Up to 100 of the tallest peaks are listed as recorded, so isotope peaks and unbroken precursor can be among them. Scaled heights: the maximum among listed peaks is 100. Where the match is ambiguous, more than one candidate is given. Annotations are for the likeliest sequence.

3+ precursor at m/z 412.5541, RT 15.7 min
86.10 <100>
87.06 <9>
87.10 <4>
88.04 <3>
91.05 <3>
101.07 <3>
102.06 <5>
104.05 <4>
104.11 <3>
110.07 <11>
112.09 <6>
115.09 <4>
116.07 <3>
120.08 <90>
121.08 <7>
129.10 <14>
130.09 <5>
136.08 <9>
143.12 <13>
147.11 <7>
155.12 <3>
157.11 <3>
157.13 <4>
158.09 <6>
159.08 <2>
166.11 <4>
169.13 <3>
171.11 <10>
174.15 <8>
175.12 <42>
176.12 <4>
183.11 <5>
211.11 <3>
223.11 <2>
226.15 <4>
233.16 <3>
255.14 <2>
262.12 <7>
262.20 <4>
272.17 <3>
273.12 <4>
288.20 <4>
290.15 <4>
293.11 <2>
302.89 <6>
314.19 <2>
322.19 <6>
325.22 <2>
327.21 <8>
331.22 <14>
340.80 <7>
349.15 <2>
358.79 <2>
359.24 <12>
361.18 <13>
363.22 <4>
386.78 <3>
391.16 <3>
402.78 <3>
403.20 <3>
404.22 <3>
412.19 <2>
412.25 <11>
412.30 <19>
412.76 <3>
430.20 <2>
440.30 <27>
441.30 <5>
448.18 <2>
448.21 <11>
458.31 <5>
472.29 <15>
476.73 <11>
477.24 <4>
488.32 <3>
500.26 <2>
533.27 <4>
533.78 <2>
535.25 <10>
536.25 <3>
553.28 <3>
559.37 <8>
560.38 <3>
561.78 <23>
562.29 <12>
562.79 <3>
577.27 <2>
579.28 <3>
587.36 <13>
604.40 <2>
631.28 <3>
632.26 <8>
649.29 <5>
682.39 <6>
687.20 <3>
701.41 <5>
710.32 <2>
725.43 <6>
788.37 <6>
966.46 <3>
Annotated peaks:
- y1, 175.12
- y2, 290.15
- y3, 361.18
- y4, 448.21
- y5, 535.25
- y6, 649.29
- y9, 966.46
- b3, 327.21
- b4, 440.30
- b5, 587.36
- b6, 701.41
- y1-H2O, 157.11
- y1-NH3, 158.09
- y2-NH3, 273.12
- y4-H2O, 430.20
- y6-H2O, 631.28
- y6-NH3, 632.26
- a4, 412.30
- a5, 559.37
- int IG-CO, 143.12
- int SA, 159.08
- int IG, 171.11
- int FN, 262.12
- int FNS, 349.15
- Imm-L/I, 86.10
- Imm-N, 87.06
- Imm-D, 88.04
- Imm-R-NH3, 112.09
- Imm-F, 120.08
- Imm-L/I 13C, 87.10
- Imm-F 13C, 121.08
- y1 13C, 176.12
- b4 13C, 441.30
- y5 13C, 536.25
- a5 13C, 560.38
Peptide call: RIGLFNSSADR
Probability: 99%
Mods: none
Molecular formula: C52H86N18O17
Precursor mass error: -1.1 ppm
Explained intensity: 58%
Cleavages seen: 9 of 10
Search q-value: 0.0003
Protein's organism: Mus musculus
Neutral mass: 1234.640 Da

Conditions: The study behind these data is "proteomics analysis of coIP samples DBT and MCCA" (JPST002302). Taxonomy: Mus musculus. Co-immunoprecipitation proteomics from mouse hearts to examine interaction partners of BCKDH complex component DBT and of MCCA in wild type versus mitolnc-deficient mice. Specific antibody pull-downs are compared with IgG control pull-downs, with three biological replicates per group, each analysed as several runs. The digesting enzyme was trypsin. MS2 spectra: HCD, acquired on Q Exactive.